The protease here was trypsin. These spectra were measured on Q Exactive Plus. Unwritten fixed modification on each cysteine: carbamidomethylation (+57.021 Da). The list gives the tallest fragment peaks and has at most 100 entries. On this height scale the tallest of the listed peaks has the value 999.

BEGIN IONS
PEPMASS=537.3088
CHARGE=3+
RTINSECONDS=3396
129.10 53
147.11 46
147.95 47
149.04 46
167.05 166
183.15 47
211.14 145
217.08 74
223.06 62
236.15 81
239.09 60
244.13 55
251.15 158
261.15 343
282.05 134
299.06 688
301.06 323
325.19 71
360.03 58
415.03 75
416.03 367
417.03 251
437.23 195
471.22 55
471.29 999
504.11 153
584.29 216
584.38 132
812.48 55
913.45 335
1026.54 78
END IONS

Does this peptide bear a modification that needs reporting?
No modifications to list.

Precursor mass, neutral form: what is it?
Computed: 1608.905 Da. Method: (m/z − 1.00728) × 3.

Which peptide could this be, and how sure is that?
IHWFLTDIIPINK, 0.99

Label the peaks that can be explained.
147.11,y_1
261.15,y_2
471.29,y_4
236.15,y_4^2+
584.38,y_5
812.48,y_7
251.15,b_2
437.23,b_3
584.29,b_4
913.45,b_7
1026.54,b_8
129.10,y_1-18
244.13,y_2-17
183.15,internal IP-28
211.14,internal IP
217.08,internal TD
325.19,internal PIN

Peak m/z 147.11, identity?
m/z 147.11 is identified as y_1, representing the last residue (K), charge 1+.

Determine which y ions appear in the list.
y1, y2, y4, y5 and y7.

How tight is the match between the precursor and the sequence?
The calculated m/z equals 537.3082; accordingly, the error equals +1.1 ppm.

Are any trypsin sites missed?
No, none.